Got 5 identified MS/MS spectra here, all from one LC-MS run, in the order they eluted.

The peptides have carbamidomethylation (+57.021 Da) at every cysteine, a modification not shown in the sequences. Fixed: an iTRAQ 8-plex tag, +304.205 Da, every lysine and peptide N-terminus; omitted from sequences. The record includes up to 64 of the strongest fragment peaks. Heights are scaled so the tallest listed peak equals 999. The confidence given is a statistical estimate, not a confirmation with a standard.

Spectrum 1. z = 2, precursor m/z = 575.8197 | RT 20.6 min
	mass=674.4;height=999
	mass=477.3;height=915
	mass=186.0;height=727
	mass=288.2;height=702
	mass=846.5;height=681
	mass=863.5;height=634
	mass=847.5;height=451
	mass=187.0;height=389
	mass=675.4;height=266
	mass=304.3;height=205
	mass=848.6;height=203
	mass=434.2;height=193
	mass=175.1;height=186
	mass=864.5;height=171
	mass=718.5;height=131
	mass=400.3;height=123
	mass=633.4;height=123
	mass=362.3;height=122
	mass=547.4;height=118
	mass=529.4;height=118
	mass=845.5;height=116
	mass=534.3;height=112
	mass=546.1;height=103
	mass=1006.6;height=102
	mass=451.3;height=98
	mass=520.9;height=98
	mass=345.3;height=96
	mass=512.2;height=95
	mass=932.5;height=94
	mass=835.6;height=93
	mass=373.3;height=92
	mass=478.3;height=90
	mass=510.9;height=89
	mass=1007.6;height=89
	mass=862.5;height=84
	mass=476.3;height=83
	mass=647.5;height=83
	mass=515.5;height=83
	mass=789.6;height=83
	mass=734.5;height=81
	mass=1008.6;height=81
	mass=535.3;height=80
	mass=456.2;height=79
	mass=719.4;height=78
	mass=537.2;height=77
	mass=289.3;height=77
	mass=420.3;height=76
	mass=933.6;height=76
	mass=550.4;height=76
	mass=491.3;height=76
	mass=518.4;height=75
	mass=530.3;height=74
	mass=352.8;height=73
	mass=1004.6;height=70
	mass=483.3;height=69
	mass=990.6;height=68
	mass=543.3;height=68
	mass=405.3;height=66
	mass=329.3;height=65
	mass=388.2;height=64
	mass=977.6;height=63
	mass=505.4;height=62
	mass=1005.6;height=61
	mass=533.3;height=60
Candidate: GDGVTEIR - 0.99
Elemental formula: C41[13C]7H83N14[15N]O17
Precursor error: -4.2 ppm
Cleavages seen: 7 of 7
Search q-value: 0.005
Precursor neutral mass: 1149.625 Da
Peaks accounted for: 175.1: y1, 288.2: y2, 362.3: b1, 400.3: y3-NH3, 477.3: b2, 478.3: b2 M+1, 518.4: y4, 534.3: b3, 633.4: b4, 674.4: y6, 675.4: y6 M+1, 734.5: b5, 789.6: y7, 845.5: b6-H2O, 863.5: b6, 864.5: b6 M+1

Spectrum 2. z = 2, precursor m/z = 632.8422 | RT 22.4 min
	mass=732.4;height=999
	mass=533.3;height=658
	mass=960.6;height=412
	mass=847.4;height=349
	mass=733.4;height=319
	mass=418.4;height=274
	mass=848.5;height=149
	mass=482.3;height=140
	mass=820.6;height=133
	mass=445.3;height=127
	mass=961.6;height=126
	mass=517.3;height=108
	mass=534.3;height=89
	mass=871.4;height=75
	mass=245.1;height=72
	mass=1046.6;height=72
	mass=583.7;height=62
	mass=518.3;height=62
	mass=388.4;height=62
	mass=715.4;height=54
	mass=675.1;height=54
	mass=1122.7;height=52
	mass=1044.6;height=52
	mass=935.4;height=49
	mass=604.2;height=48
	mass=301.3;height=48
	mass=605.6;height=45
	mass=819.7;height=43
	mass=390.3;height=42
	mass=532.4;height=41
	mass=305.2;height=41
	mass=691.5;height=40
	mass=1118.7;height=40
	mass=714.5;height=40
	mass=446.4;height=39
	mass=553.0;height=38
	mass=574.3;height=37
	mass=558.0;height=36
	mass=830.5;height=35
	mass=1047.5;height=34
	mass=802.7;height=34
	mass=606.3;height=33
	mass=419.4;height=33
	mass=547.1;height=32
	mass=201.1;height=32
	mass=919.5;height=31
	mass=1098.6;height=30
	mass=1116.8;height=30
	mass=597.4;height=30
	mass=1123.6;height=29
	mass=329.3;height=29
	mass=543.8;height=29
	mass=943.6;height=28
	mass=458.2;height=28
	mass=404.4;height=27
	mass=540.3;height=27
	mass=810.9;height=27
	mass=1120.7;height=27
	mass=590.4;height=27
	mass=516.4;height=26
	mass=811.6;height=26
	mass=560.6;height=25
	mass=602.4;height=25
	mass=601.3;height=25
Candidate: LDGTEVNGR - 0.99
Elemental formula: C45[13C]7H89N16[15N]O19
Precursor error: -2.2 ppm
Cleavages seen: 6 of 8
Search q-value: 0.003
Precursor neutral mass: 1263.670 Da
Peaks accounted for: 390.3: a1, 418.4: b1, 419.4: b1 M+1, 445.3: y4, 446.4: y4 M+1, 533.3: b2, 534.3: b2 M+1, 574.3: y5, 590.4: b3, 691.5: b4, 715.4: y7-NH3, 732.4: y7, 733.4: y7 M+1, 820.6: b5, 847.4: y8, 848.5: y8 M+1, 919.5: b6

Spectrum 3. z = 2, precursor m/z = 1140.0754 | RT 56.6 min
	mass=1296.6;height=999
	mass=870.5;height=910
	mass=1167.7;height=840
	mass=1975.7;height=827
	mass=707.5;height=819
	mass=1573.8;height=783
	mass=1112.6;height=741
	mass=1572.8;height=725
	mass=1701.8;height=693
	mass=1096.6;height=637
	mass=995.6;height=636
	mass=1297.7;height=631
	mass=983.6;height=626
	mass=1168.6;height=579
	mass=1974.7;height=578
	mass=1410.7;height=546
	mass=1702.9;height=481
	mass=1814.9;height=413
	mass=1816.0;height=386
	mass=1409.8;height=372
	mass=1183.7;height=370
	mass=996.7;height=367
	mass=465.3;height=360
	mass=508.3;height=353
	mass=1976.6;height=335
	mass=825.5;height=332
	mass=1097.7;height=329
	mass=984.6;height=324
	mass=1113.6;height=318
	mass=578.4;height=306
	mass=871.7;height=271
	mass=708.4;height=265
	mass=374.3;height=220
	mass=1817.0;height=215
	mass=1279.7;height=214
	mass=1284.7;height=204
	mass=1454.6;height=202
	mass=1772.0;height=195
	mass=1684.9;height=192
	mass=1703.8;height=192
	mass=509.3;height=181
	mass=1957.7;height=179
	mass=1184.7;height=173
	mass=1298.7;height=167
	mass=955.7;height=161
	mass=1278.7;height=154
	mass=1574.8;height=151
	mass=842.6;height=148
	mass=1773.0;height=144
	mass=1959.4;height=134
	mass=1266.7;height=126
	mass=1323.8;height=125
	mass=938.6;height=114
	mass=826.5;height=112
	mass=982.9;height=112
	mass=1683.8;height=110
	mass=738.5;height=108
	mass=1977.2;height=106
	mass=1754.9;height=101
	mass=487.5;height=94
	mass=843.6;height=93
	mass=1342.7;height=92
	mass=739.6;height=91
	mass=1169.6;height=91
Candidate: CIEYIEATGLSTEGIYR - 0.99
Elemental formula: C93[13C]7H159N24[15N]O33S
Precursor error: -4.2 ppm
Cleavages seen: 12 of 16
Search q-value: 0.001
Precursor neutral mass: 2278.136 Da
Peaks accounted for: 465.3: b1, 508.3: y4, 578.4: b2, 707.5: b3, 708.4: b3 M+1, 738.5: y6, 825.5: y7, 826.5: y7 M+1, 842.6: y15-H2O^2 or a4, 870.5: b4, 871.7: b4 M+1, 938.6: y8, 955.7: a5, 983.6: b5, 984.6: b5 M+1, 995.6: y9, 996.7: y9 M+1, 1096.6: y10, 1097.7: y10 M+1, 1112.6: b6, 1113.6: b6 M+1, 1167.7: y11, 1168.6: y11 M+1, 1183.7: b7, 1184.7: b7 M+1, 1266.7: b8-H2O, 1278.7: y12-H2O, 1279.7: y12-NH3, 1284.7: b8, 1296.6: y12, 1297.7: y12 M+1, 1323.8: b9-H2O, 1409.8: y13, 1454.6: b10, 1572.8: y14, 1573.8: y14 M+1, 1683.8: y15-H2O, 1684.9: y15-NH3, 1701.8: y15, 1702.9: y15 M+1, 1772.0: b13, 1773.0: b13 M+1, 1814.9: y16, 1816.0: y16 M+1

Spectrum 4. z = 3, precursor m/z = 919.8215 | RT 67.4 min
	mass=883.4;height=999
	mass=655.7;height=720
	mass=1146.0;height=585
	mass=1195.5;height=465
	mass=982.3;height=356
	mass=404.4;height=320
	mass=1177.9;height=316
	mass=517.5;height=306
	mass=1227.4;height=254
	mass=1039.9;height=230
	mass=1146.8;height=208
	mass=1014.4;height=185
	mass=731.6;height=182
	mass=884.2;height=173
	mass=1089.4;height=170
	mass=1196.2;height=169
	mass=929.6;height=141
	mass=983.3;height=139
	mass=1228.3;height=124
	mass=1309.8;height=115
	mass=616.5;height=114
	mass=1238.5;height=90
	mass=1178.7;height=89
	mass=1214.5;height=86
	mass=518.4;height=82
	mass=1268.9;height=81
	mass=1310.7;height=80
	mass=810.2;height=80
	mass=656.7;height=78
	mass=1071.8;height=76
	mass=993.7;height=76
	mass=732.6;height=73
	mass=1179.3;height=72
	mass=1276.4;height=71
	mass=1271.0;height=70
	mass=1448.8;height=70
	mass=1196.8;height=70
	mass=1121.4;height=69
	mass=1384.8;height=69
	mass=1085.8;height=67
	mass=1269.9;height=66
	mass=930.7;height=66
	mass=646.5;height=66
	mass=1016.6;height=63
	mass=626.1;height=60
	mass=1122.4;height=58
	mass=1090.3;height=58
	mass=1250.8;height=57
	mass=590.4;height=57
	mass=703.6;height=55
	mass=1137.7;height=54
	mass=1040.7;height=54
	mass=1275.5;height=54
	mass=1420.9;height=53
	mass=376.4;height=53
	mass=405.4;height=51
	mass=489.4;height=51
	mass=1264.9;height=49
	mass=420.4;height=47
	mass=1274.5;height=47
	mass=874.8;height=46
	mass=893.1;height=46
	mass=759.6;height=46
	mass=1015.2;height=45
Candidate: VLVDM(+15.99)DGVLADFESGLLQGFRR - 0.90
Elemental formula: C115[13C]7H197N32[15N]O37S
Precursor error: -1.7 ppm
Cleavages seen: 7 of 21
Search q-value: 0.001
Precursor neutral mass: 2756.443 Da
Peaks accounted for: 376.4: a1, 404.4: b1, 405.4: b1 M+1, 489.4: a2, 517.5: b2, 616.5: b3, 655.7: y11^2, 703.6: a4, 731.6: b4, 732.6: b4 M+1, 759.6: y6-NH3, 883.4: y16^2, 929.6: y8-NH3, 930.7: y8-NH3 M+1, 993.7: b6, 1014.4: y18^2, 1016.6: y9-NH3, 1071.8: y19^2, 1177.9: y21^2, 1214.5: b20^2, 1309.8: y11, 1310.7: y11 M+1, 1448.8: b11

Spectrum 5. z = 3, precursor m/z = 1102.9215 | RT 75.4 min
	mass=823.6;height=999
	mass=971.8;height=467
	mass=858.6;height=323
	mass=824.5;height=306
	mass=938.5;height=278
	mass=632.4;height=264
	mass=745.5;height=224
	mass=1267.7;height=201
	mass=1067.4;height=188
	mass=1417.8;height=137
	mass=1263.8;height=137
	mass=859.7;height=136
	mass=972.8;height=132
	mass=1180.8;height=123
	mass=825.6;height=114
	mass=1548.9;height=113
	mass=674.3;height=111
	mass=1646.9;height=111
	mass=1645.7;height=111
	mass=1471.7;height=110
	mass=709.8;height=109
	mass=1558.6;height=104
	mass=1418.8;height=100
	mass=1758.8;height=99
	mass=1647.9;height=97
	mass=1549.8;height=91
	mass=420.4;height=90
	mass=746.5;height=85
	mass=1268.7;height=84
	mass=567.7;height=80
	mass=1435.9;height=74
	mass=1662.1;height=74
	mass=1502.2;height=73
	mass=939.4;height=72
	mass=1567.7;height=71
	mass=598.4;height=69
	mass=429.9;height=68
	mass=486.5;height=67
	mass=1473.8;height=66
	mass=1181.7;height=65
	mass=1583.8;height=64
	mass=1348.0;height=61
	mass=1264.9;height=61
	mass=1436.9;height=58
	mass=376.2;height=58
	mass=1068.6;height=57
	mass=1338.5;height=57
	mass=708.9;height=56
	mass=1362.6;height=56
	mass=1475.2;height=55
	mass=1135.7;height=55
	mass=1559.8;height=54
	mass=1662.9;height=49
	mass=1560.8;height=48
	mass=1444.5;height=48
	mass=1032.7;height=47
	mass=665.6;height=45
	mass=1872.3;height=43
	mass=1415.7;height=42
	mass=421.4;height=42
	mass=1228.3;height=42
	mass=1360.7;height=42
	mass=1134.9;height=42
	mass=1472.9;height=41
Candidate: DLVILLYETALLSSGFSLEDPQTHANR - 0.99
Elemental formula: C141[13C]7H236N37[15N]O47
Precursor error: -0.7 ppm
Cleavages seen: 15 of 26
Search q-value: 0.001
Precursor neutral mass: 3305.743 Da
Peaks accounted for: 420.4: b1, 598.4: y5, 632.4: b3, 745.5: b4, 746.5: b4 M+1, 823.6: y7 or y15^2, 858.6: b5, 859.7: b5 M+1, 938.5: y8, 939.4: y8 M+1, 971.8: b6 or y18^2, 1067.4: y9, 1068.6: y9 M+1, 1134.9: b7, 1180.8: y10, 1181.7: y10 M+1, 1263.8: b8, 1264.9: b8 M+1, 1267.7: y11, 1268.7: y11 M+1, 1338.5: y24^2, 1417.8: b10-H2O, 1418.8: b10-H2O M+1, 1435.9: b10, 1436.9: b10 M+1, 1444.5: y26^2, 1471.7: y13, 1472.9: y13 M+1, 1548.9: b11, 1549.8: b11 M+1, 1558.6: y14 or b26-NH3^2, 1645.7: y15, 1646.9: y15 M+1, 1662.1: b12, 1662.9: b12 M+1, 1758.8: y16

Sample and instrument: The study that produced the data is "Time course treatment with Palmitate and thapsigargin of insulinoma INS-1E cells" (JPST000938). Organism(s): Rattus rattus. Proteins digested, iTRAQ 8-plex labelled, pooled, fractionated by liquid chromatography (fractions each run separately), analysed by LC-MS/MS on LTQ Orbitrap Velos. Sample conditions: material: INS-1E insulinoma cells; strain: INS-1E. Digestion enzyme: trypsin. Fragmentation: CID; instrument: LTQ Orbitrap Velos. Fragment m/z values are accurate only to about 0.5.